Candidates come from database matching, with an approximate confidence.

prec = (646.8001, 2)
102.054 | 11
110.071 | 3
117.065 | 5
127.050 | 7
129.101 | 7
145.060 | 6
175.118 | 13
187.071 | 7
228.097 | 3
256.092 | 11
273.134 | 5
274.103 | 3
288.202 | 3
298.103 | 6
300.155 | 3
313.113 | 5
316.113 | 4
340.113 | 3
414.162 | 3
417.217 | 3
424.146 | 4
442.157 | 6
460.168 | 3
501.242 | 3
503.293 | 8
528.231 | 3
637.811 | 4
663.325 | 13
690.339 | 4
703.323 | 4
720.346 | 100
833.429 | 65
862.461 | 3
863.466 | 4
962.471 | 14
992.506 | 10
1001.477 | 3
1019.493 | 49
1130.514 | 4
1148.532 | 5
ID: GSEGELGC[Carbamidomethyl]NTLR
How sure: confident, 99%
Alternative assignments: none in contention
Mods: carbamidomethylation on C8 | Formula: C50H85N17O21S | Monoisotopic mass: 1291.5827 Da | Share of listed intensity explained: 86% | Backbone bonds with an ion: 9 of 11 | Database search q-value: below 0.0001 | Protein match: Regulator of chromosome condensation (RCC1) repeat-containing protein (TGME49_313860, A0A125YUX3) | Measured neutral mass: 1291.586 Da
Ion assignments: imm(E) 102.05 | a_2 117.07 | b_2-H2O 127.05 | b_2 145.06 | y_1 175.12 | int(EG) 187.07 | b_3-H2O 256.09 | b_3 274.10 | y_2 288.20 | int(EGE-H2O) 298.10 | int(GEL) 300.16 | b_4-H2O 313.11 | int(EGE) 316.11 | y_7(2+) 417.22 | b_5-H2O 442.16 | b_5 460.17 | y_9-H2O(2+) 501.24 | y_4 503.29 | y_5 663.33 | y_6-NH3 703.32 | y_6 720.35 | y_7 833.43 | y_8 962.47 | y_9-H2O 1001.48 | y_9 1019.49 | y_10-H2O 1130.51 | y_10 1148.53

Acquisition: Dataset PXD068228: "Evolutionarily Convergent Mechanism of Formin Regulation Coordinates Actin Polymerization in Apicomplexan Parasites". organism=Toxoplasma gondii ME49. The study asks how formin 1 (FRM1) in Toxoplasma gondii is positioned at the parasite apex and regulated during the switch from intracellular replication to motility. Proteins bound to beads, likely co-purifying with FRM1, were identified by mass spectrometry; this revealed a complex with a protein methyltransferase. Experimental condition: strain: ME49; extract: in-gel tryptic digest. The proteins were cleaved with trypsin. Note that the instrument was Orbitrap Eclipse.